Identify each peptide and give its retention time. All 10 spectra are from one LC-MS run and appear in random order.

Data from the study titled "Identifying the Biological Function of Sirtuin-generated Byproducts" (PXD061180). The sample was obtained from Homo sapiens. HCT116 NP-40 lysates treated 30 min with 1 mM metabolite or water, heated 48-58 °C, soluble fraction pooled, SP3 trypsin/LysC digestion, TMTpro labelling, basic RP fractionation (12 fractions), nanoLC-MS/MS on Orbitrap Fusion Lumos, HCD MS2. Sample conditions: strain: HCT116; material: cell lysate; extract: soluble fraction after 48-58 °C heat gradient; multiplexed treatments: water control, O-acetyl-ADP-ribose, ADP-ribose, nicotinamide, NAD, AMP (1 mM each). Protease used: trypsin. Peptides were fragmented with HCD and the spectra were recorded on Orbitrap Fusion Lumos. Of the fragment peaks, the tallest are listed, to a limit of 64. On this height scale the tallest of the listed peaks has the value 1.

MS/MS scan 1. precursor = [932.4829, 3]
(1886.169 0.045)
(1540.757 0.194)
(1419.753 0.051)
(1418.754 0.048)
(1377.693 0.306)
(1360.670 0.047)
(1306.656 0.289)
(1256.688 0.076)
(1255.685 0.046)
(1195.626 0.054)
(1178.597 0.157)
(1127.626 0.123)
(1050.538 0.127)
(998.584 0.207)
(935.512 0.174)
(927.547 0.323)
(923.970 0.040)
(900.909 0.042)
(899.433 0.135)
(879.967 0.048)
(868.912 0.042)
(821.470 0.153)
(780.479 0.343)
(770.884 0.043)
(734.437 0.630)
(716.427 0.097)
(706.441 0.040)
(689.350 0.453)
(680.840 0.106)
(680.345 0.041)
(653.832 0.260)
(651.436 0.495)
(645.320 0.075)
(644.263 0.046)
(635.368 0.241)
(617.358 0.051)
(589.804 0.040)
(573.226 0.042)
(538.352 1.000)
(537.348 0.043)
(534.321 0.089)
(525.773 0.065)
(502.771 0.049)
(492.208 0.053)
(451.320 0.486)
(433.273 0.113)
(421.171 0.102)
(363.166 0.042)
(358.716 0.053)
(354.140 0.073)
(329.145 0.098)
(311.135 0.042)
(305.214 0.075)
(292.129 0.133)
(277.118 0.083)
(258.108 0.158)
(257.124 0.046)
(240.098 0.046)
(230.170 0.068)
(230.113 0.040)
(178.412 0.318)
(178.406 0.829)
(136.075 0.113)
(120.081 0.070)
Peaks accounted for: 451.32 (y1), 538.35 (y2), 651.44 (y3), 780.48 (y4), 927.55 (y5), 998.58 (y6), 1127.63 (y7), 1255.69 (y8), 1418.75 (y9), 433.27 (b1), 534.32 (b2), 635.37 (b3), 734.44 (b4), 821.47 (b5), 935.51 (b6), 1050.54 (b7), 1178.60 (b8), 1306.66 (b9), 1377.69 (b10), 1540.76 (b11), 617.36 (b3-H2O), 716.43 (b4-H2O), 1360.67 (b10-NH3), 706.44 (a4), 230.11 (internal QE-CO), 240.10 (internal QE-H2O), 257.12 (internal QQ), 258.11 (internal QE), 277.12 (internal FE), 292.13 (internal YQ), 311.14 (internal QEA-H2O), 329.15 (internal QEA), 363.17 (internal QAY), 421.17 (internal YQE), 492.21 (internal AYQE), 120.08 (F immonium), 136.08 (Y immonium), 305.21 (whole tag), 1419.75 (y9 13C)
Best hit: (+304.21)-QTTVSNS(+27.99)QQAYQEAFEISK(+304.21)
Posterior probability: 0.90
Other contenders: -
Elution time: 52.3 minutes

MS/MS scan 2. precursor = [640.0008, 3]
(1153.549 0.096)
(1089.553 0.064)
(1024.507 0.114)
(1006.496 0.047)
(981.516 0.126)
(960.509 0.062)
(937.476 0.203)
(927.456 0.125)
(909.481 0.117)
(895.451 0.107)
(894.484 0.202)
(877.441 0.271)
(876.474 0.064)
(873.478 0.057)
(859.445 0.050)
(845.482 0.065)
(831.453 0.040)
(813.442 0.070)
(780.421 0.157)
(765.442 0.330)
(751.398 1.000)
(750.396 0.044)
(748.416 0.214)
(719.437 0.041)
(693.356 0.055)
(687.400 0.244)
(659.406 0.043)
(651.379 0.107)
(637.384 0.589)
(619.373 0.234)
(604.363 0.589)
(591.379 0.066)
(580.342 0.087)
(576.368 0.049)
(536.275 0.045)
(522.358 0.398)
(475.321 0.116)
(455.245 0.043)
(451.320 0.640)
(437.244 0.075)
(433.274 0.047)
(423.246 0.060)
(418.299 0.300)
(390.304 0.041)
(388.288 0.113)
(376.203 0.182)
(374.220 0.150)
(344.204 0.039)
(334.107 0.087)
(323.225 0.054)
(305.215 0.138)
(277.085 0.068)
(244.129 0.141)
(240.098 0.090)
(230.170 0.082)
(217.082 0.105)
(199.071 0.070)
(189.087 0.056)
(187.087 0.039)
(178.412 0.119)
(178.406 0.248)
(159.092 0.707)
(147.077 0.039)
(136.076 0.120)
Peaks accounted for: 451.32 (y1), 522.36 (y2), 637.38 (y3), 765.44 (y4), 894.48 (y5), 981.52 (y6), 418.30 (b1), 475.32 (b2), 604.36 (b3), 751.40 (b4), 937.48 (b5), 1024.51 (b6), 1153.55 (b7), 619.37 (y3-H2O), 748.42 (y4-NH3), 374.22 (y4-H2O^2), 876.47 (y5-H2O), 687.40 (b4-CH4SO), 873.48 (b5-CH4SO), 960.51 (b6-CH4SO), 1006.50 (b6-H2O), 1089.55 (b7-CH4SO), 390.30 (a1), 576.37 (a3), 909.48 (a5), 189.09 (internal SE-CO), 199.07 (internal SE-H2O), 217.08 (internal SE), 277.09 (internal EM(+15.99)), 334.11 (internal GEM(+15.99)), 159.09 (W immonium), 305.22 (whole tag)
Best hit: (+304.21)-LGEM(+15.99)WSEQS(+27.99)AK(+304.21)
Posterior probability: 0.90
Other contenders: -
Elution time: 33.0 minutes

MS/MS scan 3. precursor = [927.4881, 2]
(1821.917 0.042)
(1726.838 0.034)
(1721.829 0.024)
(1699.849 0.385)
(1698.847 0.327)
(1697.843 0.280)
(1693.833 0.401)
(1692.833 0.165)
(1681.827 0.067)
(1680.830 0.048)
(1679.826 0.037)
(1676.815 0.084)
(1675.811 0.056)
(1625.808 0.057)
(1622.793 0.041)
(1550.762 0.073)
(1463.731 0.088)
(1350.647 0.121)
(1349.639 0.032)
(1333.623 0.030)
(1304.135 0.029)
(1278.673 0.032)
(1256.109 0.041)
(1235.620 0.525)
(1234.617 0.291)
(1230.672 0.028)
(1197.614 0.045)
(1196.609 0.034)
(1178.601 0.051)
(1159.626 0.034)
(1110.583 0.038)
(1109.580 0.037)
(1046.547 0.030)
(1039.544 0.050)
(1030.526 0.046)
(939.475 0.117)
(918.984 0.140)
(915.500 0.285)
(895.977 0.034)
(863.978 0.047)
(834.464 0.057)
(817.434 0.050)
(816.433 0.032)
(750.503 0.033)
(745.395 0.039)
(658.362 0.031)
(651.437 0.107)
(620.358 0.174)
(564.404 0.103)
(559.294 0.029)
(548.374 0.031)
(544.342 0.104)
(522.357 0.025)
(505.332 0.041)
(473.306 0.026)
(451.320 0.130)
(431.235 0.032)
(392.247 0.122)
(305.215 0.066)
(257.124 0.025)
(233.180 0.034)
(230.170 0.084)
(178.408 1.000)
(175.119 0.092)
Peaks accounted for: 175.12 (y1), 431.24 (y3), 559.29 (y4), 658.36 (y5), 745.40 (y6), 816.43 (y7), 915.50 (y8), 1030.53 (y9), 1234.62 (y11), 1349.64 (y12), 392.25 (b1), 505.33 (b2), 620.36 (b3), 939.48 (b6), 1109.58 (b8), 1196.61 (b9), 1178.60 (b9-H2O), 305.22 (whole tag), 1110.58 (b8 13C), 1197.61 (b9 13C)
Best hit: (+304.21)-SLDGFDVASVQQQR
Posterior probability: 0.99
Other contenders: -
Elution time: 40.7 minutes

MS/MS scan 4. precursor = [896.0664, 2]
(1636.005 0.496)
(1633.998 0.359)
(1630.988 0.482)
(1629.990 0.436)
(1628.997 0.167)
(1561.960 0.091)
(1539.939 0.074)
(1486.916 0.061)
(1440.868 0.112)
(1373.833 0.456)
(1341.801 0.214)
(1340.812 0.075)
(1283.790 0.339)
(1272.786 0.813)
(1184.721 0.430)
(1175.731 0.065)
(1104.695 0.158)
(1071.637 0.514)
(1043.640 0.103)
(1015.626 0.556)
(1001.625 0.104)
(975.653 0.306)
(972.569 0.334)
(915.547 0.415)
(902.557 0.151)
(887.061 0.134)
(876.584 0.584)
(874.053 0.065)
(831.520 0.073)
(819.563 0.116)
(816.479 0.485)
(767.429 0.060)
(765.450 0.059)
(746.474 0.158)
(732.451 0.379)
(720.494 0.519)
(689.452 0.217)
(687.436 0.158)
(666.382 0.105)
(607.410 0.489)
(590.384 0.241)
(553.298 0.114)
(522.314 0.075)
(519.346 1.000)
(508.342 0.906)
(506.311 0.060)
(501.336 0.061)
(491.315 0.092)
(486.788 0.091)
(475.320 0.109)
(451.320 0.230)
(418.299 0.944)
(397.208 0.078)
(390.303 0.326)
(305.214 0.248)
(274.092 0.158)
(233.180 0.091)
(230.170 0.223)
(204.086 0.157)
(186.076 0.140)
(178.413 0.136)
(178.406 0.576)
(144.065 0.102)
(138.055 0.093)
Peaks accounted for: 451.32 (y1), 508.34 (y2), 607.41 (y3), 720.49 (y4), 819.56 (y5), 876.58 (y6), 975.65 (y7), 1104.70 (y8), 1175.73 (y9), 1272.79 (y10), 1373.83 (y11), 418.30 (b1), 519.35 (b2), 687.44 (b4), 816.48 (b5), 915.55 (b6), 972.57 (b7), 1071.64 (b8), 1184.72 (b9), 1283.79 (b10), 1340.81 (b11), 491.32 (y2-NH3), 590.38 (y3-NH3), 501.34 (b2-H2O), 390.30 (a1), 1043.64 (a8), 887.06 (parent-H2O^2), 397.21 (internal PAEV), 553.30 (internal PAEVGV), 305.21 (whole tag)
Best hit: (+304.21)-ITPAEVGVLVGK(+304.21)
Posterior probability: 0.99
Other contenders: -
Elution time: 80.6 minutes

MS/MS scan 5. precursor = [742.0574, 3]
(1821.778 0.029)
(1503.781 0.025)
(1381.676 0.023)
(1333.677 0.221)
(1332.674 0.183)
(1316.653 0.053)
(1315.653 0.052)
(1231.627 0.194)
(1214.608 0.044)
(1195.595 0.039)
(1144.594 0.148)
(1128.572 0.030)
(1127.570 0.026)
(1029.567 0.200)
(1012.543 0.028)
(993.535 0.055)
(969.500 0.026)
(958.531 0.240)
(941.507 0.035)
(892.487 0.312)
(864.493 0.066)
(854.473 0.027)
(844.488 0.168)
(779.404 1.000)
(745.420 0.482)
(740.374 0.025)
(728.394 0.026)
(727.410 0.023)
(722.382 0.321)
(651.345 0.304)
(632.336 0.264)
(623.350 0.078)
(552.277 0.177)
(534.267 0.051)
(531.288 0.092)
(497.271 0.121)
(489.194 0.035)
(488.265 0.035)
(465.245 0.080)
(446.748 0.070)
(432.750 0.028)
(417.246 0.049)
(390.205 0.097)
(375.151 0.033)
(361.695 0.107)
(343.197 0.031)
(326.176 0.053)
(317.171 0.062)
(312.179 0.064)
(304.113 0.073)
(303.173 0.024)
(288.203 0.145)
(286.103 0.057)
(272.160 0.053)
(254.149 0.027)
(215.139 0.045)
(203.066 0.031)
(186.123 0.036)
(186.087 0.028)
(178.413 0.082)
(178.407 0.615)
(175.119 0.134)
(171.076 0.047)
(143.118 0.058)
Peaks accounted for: 175.12 (y1), 288.20 (y2), 417.25 (y3), 531.29 (y4), 632.34 (y5), 745.42 (y6), 844.49 (y7), 958.53 (y8), 1029.57 (y9), 1144.59 (y10), 1231.63 (y11), 1332.67 (y12), 465.25 (b1), 552.28 (b2), 651.35 (b3), 722.38 (b4), 779.40 (b5), 892.49 (b6), 993.54 (b7), 1195.60 (b9), 727.41 (y6-H2O), 728.39 (y6-NH3), 941.51 (y8-NH3), 1012.54 (y9-NH3), 1127.57 (y10-NH3), 1214.61 (y11-NH3), 1315.65 (y12-NH3), 534.27 (b2-H2O), 623.35 (a3), 864.49 (a6), 186.09 (internal AN), 203.07 (internal SD), 215.14 (internal IT), 254.15 (internal GIT-H2O), 272.16 (internal GIT), 286.10 (internal TSD-H2O), 304.11 (internal TSD), 343.20 (internal AGIT), 375.15 (internal TSDA), 1128.57 (y10-NH3 13C), 1316.65 (y12-NH3 13C), 1333.68 (y12 13C)
Best hit: (+304.21)-C(+57.02)SVAGITSDANVLTNELR
Posterior probability: 0.99
Other contenders: -
Elution time: 67.2 minutes

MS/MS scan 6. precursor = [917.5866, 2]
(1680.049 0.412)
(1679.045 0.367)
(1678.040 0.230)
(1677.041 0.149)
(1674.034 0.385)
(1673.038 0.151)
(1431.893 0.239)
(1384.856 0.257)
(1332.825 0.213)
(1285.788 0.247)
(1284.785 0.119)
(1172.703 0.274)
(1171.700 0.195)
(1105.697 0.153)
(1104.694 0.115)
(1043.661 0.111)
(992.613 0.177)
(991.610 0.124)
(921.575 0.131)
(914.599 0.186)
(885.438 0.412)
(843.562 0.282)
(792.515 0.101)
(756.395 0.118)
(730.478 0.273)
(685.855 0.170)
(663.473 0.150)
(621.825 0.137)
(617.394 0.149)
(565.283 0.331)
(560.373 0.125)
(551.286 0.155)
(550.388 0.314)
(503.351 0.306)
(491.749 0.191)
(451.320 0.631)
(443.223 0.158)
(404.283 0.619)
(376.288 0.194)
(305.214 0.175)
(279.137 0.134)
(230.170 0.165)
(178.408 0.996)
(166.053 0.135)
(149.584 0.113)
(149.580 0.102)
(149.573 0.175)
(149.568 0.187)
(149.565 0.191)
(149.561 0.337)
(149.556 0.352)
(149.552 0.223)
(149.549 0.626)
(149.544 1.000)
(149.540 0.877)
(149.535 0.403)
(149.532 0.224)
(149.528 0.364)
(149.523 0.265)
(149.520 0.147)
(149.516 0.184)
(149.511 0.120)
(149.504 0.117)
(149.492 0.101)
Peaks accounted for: 451.32 (y1), 550.39 (y2), 663.47 (y3), 792.52 (y4), 991.61 (y6), 1104.69 (y7), 404.28 (b1), 503.35 (b2), 560.37 (b3), 617.39 (b4), 730.48 (b5), 843.56 (b6), 914.60 (b7), 1171.70 (b9), 1284.79 (b10), 376.29 (a1), 305.21 (whole tag), 1105.70 (y7 13C), 1172.70 (b9 13C)
Best hit: (+304.21)-VVGGILAQEIVK(+304.21)
Posterior probability: 0.99
Other contenders: -
Elution time: 82.0 minutes

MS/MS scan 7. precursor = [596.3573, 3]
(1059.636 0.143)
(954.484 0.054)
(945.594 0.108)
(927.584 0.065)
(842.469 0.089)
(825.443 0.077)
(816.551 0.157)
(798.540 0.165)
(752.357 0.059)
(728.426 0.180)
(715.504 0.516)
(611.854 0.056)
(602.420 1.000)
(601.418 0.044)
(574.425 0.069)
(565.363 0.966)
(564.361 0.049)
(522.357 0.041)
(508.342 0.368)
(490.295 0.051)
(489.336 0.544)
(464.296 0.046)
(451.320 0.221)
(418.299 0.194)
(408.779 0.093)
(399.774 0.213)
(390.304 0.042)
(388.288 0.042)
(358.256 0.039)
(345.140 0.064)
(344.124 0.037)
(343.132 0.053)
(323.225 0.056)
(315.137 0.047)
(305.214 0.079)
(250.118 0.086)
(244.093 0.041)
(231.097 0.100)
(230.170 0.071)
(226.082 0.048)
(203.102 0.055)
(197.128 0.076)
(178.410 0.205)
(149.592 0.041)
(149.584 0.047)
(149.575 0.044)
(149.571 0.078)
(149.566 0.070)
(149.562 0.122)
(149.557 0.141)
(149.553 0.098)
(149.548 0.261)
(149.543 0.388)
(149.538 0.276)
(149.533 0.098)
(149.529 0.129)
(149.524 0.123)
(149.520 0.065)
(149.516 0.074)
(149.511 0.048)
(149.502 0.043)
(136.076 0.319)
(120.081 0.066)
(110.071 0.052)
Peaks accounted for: 451.32 (y1), 508.34 (y2), 565.36 (y3), 728.43 (y4), 842.47 (y5), 418.30 (b1), 489.34 (b2), 602.42 (b3), 715.50 (b4), 816.55 (b5), 945.59 (b6), 1059.64 (b7), 825.44 (y5-NH3), 954.48 (y6-NH3), 798.54 (b5-H2O), 927.58 (b6-H2O), 390.30 (a1), 574.43 (a3), 203.10 (internal TE-CO), 226.08 (internal EN-H2O), 231.10 (internal TE), 244.09 (internal EN), 345.14 (internal TEN), 136.08 (Y immonium), 305.21 (whole tag)
Best hit: (+304.21)-IAILTENYGGK(+304.21)
Posterior probability: 0.99
Other contenders: -
Elution time: 60.6 minutes

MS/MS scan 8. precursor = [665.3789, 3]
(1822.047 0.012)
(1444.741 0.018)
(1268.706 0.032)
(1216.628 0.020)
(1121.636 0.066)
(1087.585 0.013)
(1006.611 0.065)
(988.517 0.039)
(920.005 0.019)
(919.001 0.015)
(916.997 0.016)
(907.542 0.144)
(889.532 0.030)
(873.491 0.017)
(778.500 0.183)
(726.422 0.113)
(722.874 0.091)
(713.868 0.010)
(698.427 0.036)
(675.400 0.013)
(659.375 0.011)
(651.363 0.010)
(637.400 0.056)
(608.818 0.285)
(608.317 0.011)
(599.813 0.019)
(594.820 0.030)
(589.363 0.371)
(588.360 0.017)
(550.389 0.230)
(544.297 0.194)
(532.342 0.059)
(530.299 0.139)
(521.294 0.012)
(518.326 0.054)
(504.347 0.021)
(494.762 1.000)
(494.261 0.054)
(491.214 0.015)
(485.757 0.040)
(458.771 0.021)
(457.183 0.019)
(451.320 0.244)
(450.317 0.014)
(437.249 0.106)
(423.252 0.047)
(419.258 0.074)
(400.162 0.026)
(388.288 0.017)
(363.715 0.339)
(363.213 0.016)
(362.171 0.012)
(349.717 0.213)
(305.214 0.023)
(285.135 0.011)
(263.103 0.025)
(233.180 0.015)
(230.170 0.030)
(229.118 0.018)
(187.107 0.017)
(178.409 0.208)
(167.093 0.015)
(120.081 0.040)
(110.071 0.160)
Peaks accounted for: 451.32 (y1), 550.39 (y2), 778.50 (y4), 907.54 (y5), 1006.61 (y6), 1121.64 (y7), 1268.71 (y8), 419.26 (b1), 532.34 (b2), 589.36 (b3), 726.42 (b4), 363.72 (b4^2), 873.49 (b5), 437.25 (b5^2), 988.52 (b6), 494.76 (b6^2), 1087.59 (b7), 544.30 (b7^2), 1216.63 (b8), 608.82 (b8^2), 1444.74 (b10), 722.87 (b10^2), 889.53 (y5-H2O), 485.76 (b6-H2O^2), 599.81 (b8-H2O^2), 713.87 (b10-H2O^2), 504.35 (a2), 698.43 (a4), 659.38 (parent-H2O^3), 229.12 (internal VE), 263.10 (internal FD), 285.14 (internal HF), 362.17 (internal FDV), 400.16 (internal HFD), 457.18 (internal GHFD), 491.21 (internal FDVE), 110.07 (H immonium), 120.08 (F immonium), 305.21 (whole tag)
Best hit: (+304.21)-NIGHFDVEIDVK(+304.21)
Posterior probability: 0.99
Other contenders: -
Elution time: 58.0 minutes

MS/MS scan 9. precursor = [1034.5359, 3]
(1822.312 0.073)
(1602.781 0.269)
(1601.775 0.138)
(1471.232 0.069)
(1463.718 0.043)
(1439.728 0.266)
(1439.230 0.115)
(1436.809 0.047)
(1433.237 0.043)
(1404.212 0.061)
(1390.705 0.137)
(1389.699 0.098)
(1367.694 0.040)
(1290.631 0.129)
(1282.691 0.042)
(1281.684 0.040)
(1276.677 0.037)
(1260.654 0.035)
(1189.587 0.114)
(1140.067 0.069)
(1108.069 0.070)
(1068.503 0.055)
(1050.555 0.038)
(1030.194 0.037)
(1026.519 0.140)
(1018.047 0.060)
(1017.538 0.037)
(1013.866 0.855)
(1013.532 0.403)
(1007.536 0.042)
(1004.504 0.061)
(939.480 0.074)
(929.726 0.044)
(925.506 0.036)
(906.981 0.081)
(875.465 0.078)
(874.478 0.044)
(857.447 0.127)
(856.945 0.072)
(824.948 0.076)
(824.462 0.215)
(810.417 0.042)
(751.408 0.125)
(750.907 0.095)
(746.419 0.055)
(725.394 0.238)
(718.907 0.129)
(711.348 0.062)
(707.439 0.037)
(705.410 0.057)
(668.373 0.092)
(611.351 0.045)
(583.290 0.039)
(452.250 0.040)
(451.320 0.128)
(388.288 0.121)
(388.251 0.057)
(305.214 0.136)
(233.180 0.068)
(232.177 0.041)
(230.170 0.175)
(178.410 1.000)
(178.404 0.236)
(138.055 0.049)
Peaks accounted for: 451.32 (y1), 611.35 (y2), 668.37 (y3), 725.39 (y4), 824.46 (y5), 939.48 (y6), 1026.52 (y7), 1189.59 (y8), 1290.63 (y9), 1389.70 (y10), 1601.78 (y12), 1017.54 (y13^2), 452.25 (b1), 583.29 (b2), 711.35 (b3), 810.42 (b4), 1068.50 (b6), 750.91 (b7^2), 856.95 (b9^2), 746.42 (b4-CH4SO), 875.47 (b5-CH4SO), 1004.50 (b6-CH4SO), 1436.81 (b7-CH4SO), 305.21 (whole tag), 751.41 (b7^2 13C), 857.45 (b9^2 13C), 1018.05 (y13^2 13C), 1390.71 (y10 13C)
Best hit: (+304.21)-M(+15.99)MQVEEK(+304.21)PDVTYSDVGGC(+57.02)K(+304.21)
Posterior probability: 0.95
Other contenders: -
Elution time: 35.5 minutes

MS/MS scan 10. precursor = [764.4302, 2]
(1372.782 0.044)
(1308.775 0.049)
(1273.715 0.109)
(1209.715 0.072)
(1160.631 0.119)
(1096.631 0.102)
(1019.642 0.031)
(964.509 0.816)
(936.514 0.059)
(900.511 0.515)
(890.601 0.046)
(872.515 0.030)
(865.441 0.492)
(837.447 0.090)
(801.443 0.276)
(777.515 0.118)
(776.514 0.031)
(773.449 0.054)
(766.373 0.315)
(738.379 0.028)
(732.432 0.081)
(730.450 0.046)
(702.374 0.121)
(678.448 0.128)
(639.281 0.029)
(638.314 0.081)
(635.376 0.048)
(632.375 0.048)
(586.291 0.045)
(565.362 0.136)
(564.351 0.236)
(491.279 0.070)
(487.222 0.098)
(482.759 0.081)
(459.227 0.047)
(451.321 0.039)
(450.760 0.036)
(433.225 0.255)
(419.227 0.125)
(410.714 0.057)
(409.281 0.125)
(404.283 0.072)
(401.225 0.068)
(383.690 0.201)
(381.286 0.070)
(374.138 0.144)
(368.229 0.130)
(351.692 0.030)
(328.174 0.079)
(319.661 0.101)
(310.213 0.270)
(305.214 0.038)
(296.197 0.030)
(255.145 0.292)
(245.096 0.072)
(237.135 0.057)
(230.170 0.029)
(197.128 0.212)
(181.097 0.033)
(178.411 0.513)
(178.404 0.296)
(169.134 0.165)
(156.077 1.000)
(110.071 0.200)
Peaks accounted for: 156.08 (y1), 255.15 (y2), 368.23 (y3), 564.35 (y5), 491.28 (b2), 638.31 (b3), 766.37 (b4), 865.44 (b5), 964.51 (b6), 1160.63 (b8), 1273.72 (b9), 1372.78 (b10), 237.14 (y2-H2O), 702.37 (b4-CH4SO), 801.44 (b5-CH4SO), 900.51 (b6-CH4SO), 1096.63 (b8-CH4SO), 1209.72 (b9-CH4SO), 738.38 (a4), 837.45 (a5), 936.51 (a6), 732.43 (parent-CH4SO^2), 169.13 (internal VP-CO), 197.13 (internal VP), 296.20 (internal VVP), 310.21 (internal PVL), 409.28 (internal VPVL), 110.07 (H immonium), 305.21 (whole tag)
Best hit: (+304.21)-GEM(+15.99)QVVPVLVH
Posterior probability: 0.99
Other contenders: -
Elution time: 41.5 minutes